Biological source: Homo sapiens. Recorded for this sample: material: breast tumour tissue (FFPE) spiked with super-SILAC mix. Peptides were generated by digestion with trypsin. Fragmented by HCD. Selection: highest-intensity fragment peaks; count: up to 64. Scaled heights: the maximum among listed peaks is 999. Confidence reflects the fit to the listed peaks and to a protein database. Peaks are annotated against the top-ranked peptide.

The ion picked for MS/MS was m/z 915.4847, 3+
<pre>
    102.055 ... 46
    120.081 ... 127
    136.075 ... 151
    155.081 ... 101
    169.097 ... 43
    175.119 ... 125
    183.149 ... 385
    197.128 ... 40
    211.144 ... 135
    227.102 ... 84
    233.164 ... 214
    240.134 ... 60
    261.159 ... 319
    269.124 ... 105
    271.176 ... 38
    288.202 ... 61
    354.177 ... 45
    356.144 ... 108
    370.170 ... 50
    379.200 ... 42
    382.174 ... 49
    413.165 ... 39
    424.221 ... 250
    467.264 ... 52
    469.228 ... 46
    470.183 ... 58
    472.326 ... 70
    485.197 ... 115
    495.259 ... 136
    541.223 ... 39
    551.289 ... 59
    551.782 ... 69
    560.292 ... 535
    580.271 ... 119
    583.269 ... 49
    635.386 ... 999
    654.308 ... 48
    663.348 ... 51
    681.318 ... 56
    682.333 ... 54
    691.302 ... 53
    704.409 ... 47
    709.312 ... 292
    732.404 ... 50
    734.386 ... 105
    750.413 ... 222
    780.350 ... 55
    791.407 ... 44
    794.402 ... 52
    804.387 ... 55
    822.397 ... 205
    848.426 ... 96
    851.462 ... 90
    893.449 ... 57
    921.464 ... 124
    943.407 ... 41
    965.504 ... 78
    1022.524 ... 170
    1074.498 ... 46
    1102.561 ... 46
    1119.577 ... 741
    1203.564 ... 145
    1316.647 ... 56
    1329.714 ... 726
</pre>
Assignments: 175.12 -> y1; 288.20 -> y2; 472.33 -> y4; 635.39 -> y5; 750.41 -> y6; 851.46 -> y7; 965.50 -> y8; 1022.52 -> y9; 1119.58 -> y10; 560.29 -> y10²⁺; 1329.71 -> y12; 261.16 -> b2; 424.22 -> b3; 495.26 -> b4; 663.35 -> b6; 734.39 -> b7; 791.41 -> b8; 848.43 -> b9; 1203.56 -> b12; 1316.65 -> b13; 271.18 -> y2-NH3; 551.29 -> y10-H2O²⁺; 551.78 -> y10-NH3²⁺; 233.16 -> a2; 467.26 -> a4; 155.08 -> internal-GP; 169.10 -> internal-AP; 183.15 -> internal-PI-CO; 197.13 -> internal-VP; 211.14 -> internal-PI; 227.10 -> internal-PE; 240.13 -> internal-APA; 269.12 -> internal-PGN; 354.18 -> internal-PAAGG; 356.14 -> internal-PEE; 370.17 -> internal-PGNT; 382.17 -> internal-FYA; 413.17 -> internal-GPEE; 469.23 -> internal-PEEL; 485.20 -> internal-PGNTN(deam); 102.06 -> imm(E); 120.08 -> imm(F); 136.08 -> imm(Y)
Possible peptides:
* LFYAPAAGGPEELVPIPGNTN(deam)YAILR 99%
Formula: C128H194N30O37
Monoisotopic mass: 2743.4221 Da
Bond coverage: 19 of 25
Protein: Collagen alpha-1(XII) chain (COL12A1, Q99715)
Location: 1876-1901
Organism: Homo sapiens
Observed mass: 2743.432 Da
Order not fixed by the main ion series: L1-F2, P5-A6, P10-E12, P15-I16, A23-I24